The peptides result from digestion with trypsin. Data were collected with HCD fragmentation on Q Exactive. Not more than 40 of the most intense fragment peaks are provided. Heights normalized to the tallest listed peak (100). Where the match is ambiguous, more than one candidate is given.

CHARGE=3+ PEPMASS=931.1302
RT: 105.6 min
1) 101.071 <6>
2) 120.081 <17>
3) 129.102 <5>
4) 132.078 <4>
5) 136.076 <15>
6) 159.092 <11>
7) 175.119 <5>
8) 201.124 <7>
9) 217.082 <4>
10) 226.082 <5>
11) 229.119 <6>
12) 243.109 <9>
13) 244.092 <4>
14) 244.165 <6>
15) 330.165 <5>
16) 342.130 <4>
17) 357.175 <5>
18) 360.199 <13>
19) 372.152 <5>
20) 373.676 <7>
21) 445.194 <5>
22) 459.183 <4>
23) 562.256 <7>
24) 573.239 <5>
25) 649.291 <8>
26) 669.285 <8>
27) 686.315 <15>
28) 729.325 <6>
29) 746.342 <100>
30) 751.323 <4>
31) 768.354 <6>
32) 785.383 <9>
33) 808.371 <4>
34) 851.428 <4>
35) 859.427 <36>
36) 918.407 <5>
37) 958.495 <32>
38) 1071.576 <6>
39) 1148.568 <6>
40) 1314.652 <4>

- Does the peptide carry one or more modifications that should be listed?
  None.

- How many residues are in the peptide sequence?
  25 residues long.

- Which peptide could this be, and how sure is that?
  NQESNLVSYLTDLDQLVIPSSDANR, confident

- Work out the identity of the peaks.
  y1: 175.12
y3: 360.20
y5: 562.26
y6: 649.29
y7: 746.34
y7²⁺: 373.68
y8: 859.43
y9: 958.50
y10: 1071.58
y12: 1314.65
b2: 243.11
b3: 372.15
b4: 459.18
b6: 686.32
b7: 785.38
b10: 1148.57
y7-NH3: 729.33
b2-NH3: 226.08
b6-NH3: 669.29
b7-NH3: 768.35
internal DL-CO: 201.12
internal ES: 217.08
internal DL: 229.12
internal DQ: 244.09
internal LTD: 330.17
internal LDQ: 357.18
internal TDLD: 445.19
immonium Q: 101.07
immonium Y: 136.08

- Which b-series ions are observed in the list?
  b2, b3, b4, b6, b7 and b10.

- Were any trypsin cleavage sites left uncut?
  No site was missed.

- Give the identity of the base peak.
  You are looking at y7 at m/z 746.342, which corresponds to the last 7 residues (PSSDANR), charge 1+.

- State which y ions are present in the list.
  y1, y3, y5, y6, y7, y8, y9, y10 and y12.